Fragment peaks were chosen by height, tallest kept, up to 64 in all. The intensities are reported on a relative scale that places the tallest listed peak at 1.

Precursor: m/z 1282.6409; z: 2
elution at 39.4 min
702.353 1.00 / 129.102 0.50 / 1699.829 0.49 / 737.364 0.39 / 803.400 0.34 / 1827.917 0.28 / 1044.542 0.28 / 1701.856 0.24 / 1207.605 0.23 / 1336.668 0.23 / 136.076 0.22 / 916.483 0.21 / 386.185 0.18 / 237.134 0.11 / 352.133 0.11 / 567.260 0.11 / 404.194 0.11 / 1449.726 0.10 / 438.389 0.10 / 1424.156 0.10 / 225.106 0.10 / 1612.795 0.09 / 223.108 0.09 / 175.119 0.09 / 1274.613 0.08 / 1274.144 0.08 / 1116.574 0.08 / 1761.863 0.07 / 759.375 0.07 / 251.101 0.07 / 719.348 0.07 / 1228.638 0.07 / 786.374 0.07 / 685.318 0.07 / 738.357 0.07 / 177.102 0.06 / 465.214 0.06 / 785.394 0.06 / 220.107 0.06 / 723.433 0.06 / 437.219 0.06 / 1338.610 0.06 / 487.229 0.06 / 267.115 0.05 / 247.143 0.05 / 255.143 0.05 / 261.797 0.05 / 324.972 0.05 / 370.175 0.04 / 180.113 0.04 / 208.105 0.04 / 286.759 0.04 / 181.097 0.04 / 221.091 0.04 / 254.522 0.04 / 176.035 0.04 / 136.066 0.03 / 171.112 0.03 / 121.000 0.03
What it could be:
#1 GSKMYGLKSYIEYQLTPTNTNR - 0.99
PTMs: none; Mass error: -2.7 ppm; Matched intensity: 64%; Backbone bonds with an ion: 13 of 21; Neutral mass: 2563.267 Da
Peaks accounted for:
- y1, 175.119
- y6, 702.353
- y7, 803.400
- y8, 916.483
- y9, 1044.542
- y10, 1207.605
- y12, 1449.726
- y13, 1612.795
- y14, 1699.829
- y15, 1827.917
- b4, 404.194
- b5, 567.260
- b7, 737.364
- b11, 1228.638
- y4-NH3, 487.229
- y7-H2O, 785.394
- y7-NH3, 786.374
- b3-H2O, 255.143
- b4-H2O, 386.185
- b7-H2O, 719.348
- internal GL, 171.112
- internal YG, 221.091
- internal SY-CO, 223.108
- internal SY, 251.101
- internal MYG, 352.133
- internal MYGL, 465.214
- imm Y, 136.076

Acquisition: Sample source (organism): Homo sapiens. Protease: trypsin. Fragmentation: HCD.